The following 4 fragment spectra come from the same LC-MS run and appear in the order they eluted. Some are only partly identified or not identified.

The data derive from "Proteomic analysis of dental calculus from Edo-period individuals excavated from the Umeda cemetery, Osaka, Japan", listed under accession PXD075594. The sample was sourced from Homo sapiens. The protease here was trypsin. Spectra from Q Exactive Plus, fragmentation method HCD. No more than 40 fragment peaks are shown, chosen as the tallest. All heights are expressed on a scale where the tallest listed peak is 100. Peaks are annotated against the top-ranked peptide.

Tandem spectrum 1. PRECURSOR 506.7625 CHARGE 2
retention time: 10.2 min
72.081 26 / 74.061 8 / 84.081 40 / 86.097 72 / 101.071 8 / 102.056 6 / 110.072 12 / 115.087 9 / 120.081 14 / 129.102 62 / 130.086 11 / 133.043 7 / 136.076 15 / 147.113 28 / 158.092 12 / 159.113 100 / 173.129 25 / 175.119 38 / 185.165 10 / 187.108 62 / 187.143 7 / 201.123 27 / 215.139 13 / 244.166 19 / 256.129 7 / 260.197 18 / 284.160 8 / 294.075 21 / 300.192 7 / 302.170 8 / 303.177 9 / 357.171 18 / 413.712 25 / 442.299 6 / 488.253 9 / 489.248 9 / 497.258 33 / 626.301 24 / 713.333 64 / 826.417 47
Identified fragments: 175.119 [y1 +R] | 303.177 [y2 +Q] | 497.258 [y4 +GH] | 626.301 [y5 +E] | 713.333 [y6 +S] | 357.171 [y6^2] | 826.417 [y7 +L] | 413.712 [y7^2] | 187.108 [b2 +SV] | 300.192 [b3 +L] | 158.092 [y1-17] | 159.113 [a2] | 173.129 [LS-28 internal] | 201.123 [LS internal] | 72.081 [immonium V] | 86.097 [immonium L/I] | 101.071 [immonium Q] | 102.056 [immonium E] | 110.072 [immonium H]
Putative IDs:
1. SVLSEGHQR (highly likely, 90%)

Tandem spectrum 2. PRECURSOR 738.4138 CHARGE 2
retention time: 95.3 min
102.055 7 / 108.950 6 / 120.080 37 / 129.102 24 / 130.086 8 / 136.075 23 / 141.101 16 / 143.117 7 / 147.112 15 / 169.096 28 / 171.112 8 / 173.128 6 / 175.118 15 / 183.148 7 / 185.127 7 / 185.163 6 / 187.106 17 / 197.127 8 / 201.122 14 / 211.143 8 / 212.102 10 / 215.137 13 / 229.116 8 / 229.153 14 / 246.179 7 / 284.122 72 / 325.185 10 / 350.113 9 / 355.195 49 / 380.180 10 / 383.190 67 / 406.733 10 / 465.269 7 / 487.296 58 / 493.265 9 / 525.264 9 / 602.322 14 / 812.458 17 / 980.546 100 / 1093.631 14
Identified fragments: -
Putative IDs: no confident match

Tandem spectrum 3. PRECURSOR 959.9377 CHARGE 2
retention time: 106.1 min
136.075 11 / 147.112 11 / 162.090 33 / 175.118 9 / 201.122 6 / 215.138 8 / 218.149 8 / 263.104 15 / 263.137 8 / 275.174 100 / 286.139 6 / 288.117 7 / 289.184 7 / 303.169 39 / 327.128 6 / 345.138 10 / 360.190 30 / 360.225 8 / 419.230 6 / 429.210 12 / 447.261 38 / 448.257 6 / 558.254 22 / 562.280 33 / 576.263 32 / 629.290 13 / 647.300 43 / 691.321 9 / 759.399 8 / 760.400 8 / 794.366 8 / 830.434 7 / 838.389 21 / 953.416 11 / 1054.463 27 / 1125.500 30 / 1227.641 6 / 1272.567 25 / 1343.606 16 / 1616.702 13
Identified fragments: -
Putative IDs: unidentified

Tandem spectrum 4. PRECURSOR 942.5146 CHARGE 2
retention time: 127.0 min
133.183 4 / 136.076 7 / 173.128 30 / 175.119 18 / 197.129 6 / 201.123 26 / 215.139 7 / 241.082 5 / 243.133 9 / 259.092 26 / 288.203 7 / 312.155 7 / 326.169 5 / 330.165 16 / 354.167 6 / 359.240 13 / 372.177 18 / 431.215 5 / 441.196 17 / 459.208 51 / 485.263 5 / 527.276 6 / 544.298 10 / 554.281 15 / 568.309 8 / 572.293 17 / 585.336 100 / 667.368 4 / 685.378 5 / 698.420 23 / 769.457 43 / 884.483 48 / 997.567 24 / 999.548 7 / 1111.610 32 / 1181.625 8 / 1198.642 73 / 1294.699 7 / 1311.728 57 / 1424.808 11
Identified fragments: -
Putative IDs: no confident match